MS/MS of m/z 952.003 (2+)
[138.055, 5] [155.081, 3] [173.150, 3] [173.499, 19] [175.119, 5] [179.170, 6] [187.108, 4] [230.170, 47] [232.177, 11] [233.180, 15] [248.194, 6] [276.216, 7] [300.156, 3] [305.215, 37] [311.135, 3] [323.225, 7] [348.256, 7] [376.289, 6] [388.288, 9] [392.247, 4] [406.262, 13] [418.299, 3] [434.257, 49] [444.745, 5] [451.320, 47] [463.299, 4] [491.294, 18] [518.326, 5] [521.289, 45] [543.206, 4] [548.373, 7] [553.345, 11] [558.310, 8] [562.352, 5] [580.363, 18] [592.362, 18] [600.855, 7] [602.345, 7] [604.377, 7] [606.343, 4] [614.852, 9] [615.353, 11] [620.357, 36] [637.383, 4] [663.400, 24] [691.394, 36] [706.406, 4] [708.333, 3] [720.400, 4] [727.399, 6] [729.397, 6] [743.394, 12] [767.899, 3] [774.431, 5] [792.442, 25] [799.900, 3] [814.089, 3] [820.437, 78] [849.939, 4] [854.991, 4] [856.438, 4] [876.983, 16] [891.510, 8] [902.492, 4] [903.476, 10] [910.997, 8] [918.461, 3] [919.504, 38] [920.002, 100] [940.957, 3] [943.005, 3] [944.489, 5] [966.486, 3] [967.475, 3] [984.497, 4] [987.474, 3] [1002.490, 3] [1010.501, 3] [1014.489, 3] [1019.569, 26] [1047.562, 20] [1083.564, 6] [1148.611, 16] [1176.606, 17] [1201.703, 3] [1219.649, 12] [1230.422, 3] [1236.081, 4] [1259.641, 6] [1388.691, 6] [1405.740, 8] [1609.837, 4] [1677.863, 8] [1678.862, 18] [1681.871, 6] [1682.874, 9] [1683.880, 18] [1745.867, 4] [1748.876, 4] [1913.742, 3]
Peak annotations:
ion	m/z
y(1) +K(+304.21)	451.320
y(2) +E	580.363
y(3) +M(+15.99)	727.399
y(4) +E	856.438
y(5) +Q	984.497
y(6) +V	1083.564
b(1) +(+304.21)-E	434.257
b(2) +S	521.289
b(3) +V	620.357
b(4) +A	691.394
b(5) +E	820.437
b(6) +V	919.504
b(7) +Q	1047.562
b(8) +E	1176.606
y(2)-H2O	562.352
y(5)-H2O	966.486
y(5)-NH3	967.475
y(8)-CH4SO	1219.649
y(10)-CH4SO	1405.740
b(3)-H2O	602.345
b(9)-CH4SO	1259.641
b(10)-CH4SO	1388.691
a(1)	406.262
a(3)	592.362
a(4)	663.400
a(5)	792.442
a(6)	891.510
a(7)	1019.569
a(8)	1148.611
p-CH4SO^2+	920.002
p-H2O^2+	943.005
internal VAE	300.156
tag ion	305.215
Top hit: (+304.21)-ESVAEVQEM(+15.99)EK(+304.21)
ID confidence: firm
Modifications: a TMTpro tag on the N-terminus, oxidation on M9 and a TMTpro tag on K11; Molecular formula: C68[13C]14H137N15[15N]4O29S; Calculated monoisotopic mass: 1901.9901 Da; Bond coverage: 10 of 10; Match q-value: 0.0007

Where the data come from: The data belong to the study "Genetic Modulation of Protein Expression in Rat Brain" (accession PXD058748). The origin of the sample is Rattus norvegicus. Sample conditions: material: whole brain. Proteolytic enzyme: trypsin. Instrument = Orbitrap Fusion; fragmentation = HCD.